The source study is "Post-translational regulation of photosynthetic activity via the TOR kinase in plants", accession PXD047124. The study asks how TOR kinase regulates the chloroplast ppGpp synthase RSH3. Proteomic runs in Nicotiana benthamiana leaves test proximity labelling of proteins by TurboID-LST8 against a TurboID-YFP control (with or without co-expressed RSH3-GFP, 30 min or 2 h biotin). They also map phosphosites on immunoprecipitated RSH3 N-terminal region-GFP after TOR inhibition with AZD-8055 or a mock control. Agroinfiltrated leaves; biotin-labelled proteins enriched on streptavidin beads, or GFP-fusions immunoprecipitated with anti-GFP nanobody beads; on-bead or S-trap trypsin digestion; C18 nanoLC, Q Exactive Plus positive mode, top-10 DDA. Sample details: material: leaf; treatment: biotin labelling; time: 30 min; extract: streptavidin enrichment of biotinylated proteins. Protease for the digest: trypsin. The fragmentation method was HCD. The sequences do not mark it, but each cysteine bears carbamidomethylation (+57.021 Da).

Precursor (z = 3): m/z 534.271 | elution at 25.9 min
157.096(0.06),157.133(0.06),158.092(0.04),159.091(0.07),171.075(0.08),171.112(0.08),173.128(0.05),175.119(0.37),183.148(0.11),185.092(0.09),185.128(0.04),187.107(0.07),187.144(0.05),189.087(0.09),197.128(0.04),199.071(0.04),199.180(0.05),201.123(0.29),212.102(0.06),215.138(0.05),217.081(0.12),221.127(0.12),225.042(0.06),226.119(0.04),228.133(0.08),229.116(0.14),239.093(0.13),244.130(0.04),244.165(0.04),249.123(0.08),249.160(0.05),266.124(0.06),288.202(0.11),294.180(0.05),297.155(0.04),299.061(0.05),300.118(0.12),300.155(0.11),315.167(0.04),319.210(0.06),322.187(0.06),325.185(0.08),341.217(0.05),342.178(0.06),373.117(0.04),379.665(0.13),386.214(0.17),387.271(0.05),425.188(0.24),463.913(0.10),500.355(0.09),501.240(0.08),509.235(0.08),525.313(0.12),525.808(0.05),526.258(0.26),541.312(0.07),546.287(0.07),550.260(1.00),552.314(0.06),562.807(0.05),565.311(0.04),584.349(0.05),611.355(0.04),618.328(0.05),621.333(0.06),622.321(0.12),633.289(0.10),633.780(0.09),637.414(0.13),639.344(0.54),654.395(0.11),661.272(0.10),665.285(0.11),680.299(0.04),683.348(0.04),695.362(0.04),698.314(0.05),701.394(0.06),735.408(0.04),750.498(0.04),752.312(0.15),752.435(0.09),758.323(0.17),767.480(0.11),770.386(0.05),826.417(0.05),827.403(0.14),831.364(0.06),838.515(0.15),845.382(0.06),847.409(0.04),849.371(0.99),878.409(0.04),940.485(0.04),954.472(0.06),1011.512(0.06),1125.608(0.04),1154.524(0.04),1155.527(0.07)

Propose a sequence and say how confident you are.
DKAPNLLPSDPYDR
Conf.: secure, 99%
Other possibilities: none

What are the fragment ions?
157.10 [int PS-CO], 158.09 [y1-NH3], 175.12 [y1], 185.09 [int PS], 212.10 [int PN], 226.12 [b2-H2O], 228.13 [int NL], 244.13 [b2], 297.16 [b3-H2O], 300.12 [int PSD], 315.17 [b3], 325.19 [int PNL], 341.22 [int NLL], 425.19 [y7++], 509.24 [b5-NH3], 526.26 [b5], 550.26 [y4], 621.33 [b6-H2O], 622.32 [b6-NH3], 639.34 [b6], 665.29 [y5], 735.41 [b7-NH3], 752.31 [y6], 752.44 [b7], 831.36 [y7-H2O], 849.37 [y7]

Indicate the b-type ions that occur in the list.
b2, b3, b5, b6 and b7.